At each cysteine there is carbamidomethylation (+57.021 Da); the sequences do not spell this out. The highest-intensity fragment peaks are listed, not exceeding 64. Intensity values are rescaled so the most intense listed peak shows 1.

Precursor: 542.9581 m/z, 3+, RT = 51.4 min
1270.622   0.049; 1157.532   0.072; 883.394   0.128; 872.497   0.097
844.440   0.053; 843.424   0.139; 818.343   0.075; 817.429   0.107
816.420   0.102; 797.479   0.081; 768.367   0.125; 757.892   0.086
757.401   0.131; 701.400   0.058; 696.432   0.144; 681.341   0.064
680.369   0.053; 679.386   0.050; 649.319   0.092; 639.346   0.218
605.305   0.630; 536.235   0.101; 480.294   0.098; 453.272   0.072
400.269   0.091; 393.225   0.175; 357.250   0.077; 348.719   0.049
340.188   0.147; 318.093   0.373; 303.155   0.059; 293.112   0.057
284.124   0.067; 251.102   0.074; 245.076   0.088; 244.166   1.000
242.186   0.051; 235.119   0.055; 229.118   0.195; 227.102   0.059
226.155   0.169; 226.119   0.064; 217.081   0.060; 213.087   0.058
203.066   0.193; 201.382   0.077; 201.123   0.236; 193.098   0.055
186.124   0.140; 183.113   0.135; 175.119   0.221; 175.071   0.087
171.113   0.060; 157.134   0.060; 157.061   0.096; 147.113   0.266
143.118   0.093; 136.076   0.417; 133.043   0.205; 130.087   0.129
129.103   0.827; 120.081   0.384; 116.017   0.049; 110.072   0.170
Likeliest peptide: IDEETNKTPEIIPK
Confidence: 0.99
Mods: none
Formula: C71H119N17O26
Monoisotopic mass: 1625.8512 Da
Cleavages seen: 8 of 13
Protein match: Nucleosome assembly protein NAP-1 (GEV33_010824, A0A8J6HDA7)
Residues: 136-149
Neutral mass: 1625.852 Da
Residues whose order the peaks leave open: E3-K7, P9-E10
Peaks accounted for:
1270.622   0.049 "b11"; 1157.532   0.072 "b10"; 883.394   0.128 "n/a"; 872.497   0.097 "n/a"
844.440   0.053 "n/a"; 843.424   0.139 "n/a"; 818.343   0.075 "n/a"; 817.429   0.107 "n/a"
816.420   0.102 "n/a"; 797.479   0.081 "y7"; 768.367   0.125 "n/a"; 757.892   0.086 "n/a"
757.401   0.131 "y13++"; 701.400   0.058 "n/a"; 696.432   0.144 "y6"; 681.341   0.064 "n/a"
680.369   0.053 "n/a"; 679.386   0.050 "n/a"; 649.319   0.092 "n/a"; 639.346   0.218 "n/a"
605.305   0.630 "n/a"; 536.235   0.101 "n/a"; 480.294   0.098 "n/a"; 453.272   0.072 "internal PEII"
400.269   0.091 "n/a"; 393.225   0.175 "n/a"; 357.250   0.077 "y3"; 348.719   0.049 "y6++"
340.188   0.147 "internal PEI"; 318.093   0.373 "n/a"; 303.155   0.059 "n/a"; 293.112   0.057 "n/a"
284.124   0.067 "n/a"; 251.102   0.074 "n/a"; 245.076   0.088 "n/a"; 244.166   1.000 "y2"
242.186   0.051 "n/a"; 235.119   0.055 "n/a"; 229.118   0.195 "b2"; 227.102   0.059 "n/a"
226.155   0.169 "y2-H2O"; 226.119   0.064 "n/a"; 217.081   0.060 "n/a"; 213.087   0.058 "n/a"
203.066   0.193 "n/a"; 201.382   0.077 "n/a"; 201.123   0.236 "a2"; 193.098   0.055 "n/a"
186.124   0.140 "n/a"; 183.113   0.135 "n/a"; 175.119   0.221 "n/a"; 175.071   0.087 "n/a"
171.113   0.060 "n/a"; 157.134   0.060 "n/a"; 157.061   0.096 "n/a"; 147.113   0.266 "y1"
143.118   0.093 "n/a"; 136.076   0.417 "n/a"; 133.043   0.205 "n/a"; 130.087   0.129 "y1-NH3"
129.103   0.827 "y1-H2O"; 120.081   0.384 "n/a"; 116.017   0.049 "n/a"; 110.072   0.170 "n/a"

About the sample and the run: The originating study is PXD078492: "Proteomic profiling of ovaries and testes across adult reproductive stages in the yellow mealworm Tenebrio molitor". organism=Tenebrio molitor. Conditions of this sample: material: ovary; time: 1 days post-eclosion. The protein sample was treated with trypsin for digestion. Tandem mass spectra were obtained on Q Exactive HF by means of HCD fragmentation.